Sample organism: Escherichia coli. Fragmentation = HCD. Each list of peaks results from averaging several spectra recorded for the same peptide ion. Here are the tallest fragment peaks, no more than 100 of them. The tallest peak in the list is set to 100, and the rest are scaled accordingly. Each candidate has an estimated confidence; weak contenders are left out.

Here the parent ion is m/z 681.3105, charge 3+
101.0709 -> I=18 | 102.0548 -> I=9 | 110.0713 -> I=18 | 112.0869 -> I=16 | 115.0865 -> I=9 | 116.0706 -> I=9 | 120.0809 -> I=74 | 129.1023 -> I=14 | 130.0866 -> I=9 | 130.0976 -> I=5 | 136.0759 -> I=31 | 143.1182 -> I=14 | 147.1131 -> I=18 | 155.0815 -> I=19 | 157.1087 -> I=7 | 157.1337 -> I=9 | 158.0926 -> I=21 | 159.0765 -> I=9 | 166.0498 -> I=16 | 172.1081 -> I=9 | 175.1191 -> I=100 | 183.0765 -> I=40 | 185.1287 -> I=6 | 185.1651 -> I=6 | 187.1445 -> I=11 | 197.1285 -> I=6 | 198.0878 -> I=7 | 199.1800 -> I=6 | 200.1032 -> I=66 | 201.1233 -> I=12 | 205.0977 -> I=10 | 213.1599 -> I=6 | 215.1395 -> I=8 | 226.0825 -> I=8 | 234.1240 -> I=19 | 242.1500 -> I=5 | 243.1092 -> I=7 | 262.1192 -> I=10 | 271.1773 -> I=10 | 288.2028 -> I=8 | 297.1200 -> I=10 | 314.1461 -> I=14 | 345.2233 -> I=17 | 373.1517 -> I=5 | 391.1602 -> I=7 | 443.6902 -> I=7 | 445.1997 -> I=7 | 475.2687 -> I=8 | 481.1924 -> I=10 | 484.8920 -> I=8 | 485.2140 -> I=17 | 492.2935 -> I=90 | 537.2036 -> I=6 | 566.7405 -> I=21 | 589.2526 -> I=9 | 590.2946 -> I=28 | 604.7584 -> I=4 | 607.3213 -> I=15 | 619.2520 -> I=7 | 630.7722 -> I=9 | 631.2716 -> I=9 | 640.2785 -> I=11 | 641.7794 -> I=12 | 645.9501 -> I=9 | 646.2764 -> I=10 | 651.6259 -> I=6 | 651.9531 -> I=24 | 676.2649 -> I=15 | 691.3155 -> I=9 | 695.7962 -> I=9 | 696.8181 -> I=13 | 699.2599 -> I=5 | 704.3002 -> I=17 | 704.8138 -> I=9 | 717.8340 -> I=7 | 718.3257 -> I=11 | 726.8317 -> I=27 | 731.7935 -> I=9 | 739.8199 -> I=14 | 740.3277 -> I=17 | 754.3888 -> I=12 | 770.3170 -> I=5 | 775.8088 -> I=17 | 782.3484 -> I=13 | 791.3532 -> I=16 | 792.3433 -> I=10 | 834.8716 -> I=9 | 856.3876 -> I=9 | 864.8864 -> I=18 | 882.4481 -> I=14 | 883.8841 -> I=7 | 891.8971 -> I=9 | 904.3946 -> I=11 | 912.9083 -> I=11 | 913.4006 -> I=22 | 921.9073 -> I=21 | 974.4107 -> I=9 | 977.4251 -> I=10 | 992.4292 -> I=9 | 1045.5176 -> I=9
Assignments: 175.12 y1 +R; 288.20 y2 +L; 345.22 y3 +G; 492.29 y4 +F; 607.32 y5 +D; 754.39 y6 +F; 882.45 y7 +Q; 1045.52 y8 +Y; 791.35 y13 2+; 864.89 y14 2+ +F; 921.91 y15 2+ +N; 200.10 b2 +AQ; 314.15 b3 +N; 157.11 y1-H2O; 158.09 y1-NH3; 271.18 y2-NH3; 475.27 y4-NH3; 590.29 y5-NH3; 782.35 y13-H2O 2+; 856.39 y14-NH3 2+; 912.91 y15-H2O 2+; 913.40 y15-NH3 2+; 977.43 y16-NH3 2+; 183.08 b2-NH3; 297.12 b3-NH3; 172.11 a2; 205.10 internal FG; 234.12 internal NF-CO; 242.15 internal AVA; 243.11 internal QN; 262.12 internal NF; 391.16 internal QFD; 101.07 Q immonium; 112.09 R-NH3 immonium; 120.08 F immonium; 136.08 Y immonium
Candidates, best first:
1) AQNFEAVAQYQFDFGLR + a potassium ion in place of a proton (+37.956 Da) (site open), probability 99%